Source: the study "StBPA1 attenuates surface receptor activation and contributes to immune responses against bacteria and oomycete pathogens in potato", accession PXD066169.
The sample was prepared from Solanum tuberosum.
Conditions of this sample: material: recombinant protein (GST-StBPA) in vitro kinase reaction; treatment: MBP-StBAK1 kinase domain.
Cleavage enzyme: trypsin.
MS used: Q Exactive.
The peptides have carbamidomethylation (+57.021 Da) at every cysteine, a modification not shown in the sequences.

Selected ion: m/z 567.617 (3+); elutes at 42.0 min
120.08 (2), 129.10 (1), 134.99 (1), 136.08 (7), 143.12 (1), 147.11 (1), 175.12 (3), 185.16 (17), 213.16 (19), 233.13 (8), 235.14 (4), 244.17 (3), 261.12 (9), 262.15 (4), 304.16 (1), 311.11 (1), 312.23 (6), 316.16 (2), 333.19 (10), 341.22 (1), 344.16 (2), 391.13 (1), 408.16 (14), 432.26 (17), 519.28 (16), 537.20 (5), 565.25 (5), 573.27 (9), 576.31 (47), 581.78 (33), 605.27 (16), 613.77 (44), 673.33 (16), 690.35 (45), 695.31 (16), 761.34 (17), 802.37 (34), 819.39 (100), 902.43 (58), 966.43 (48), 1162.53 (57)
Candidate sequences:
- VLVYPYM(+15.99)ENGSVASR - 0.99
Elemental formula: C75H117N19O24S | Bonds covered: 13 of 14 | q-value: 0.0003 | Precursor neutral mass: 1699.829 Da
Interpreted peaks:
* 175.12 = y1 +R
* 262.15 = y2 +S
* 333.19 = y3 +A
* 432.26 = y4 +V
* 519.28 = y5 +S
* 576.31 = y6 +G
* 690.35 = y7 +N
* 819.39 = y8 +E
* 966.43 = y9 +M(+15.99)
* 565.25 = y10++ +Y
* 613.77 = y11++ +P
* 695.31 = y12++ +Y
* 213.16 = b2 +VL
* 312.23 = b3 +V
* 316.16 = y3-NH3
* 673.33 = y7-NH3
* 802.37 = y8-NH3
* 902.43 = y9-CH4SO
* 581.78 = y11-CH4SO++
* 605.27 = y11-NH3++
* 185.16 = a2
* 233.13 = internal YP-CO
* 261.12 = internal YP
* 311.11 = internal YM(+15.99)
* 391.13 = internal M(+15.99)EN
* 408.16 = internal PYM(+15.99)
* 537.20 = internal PYM(+15.99)E
* 136.08 = imm(Y)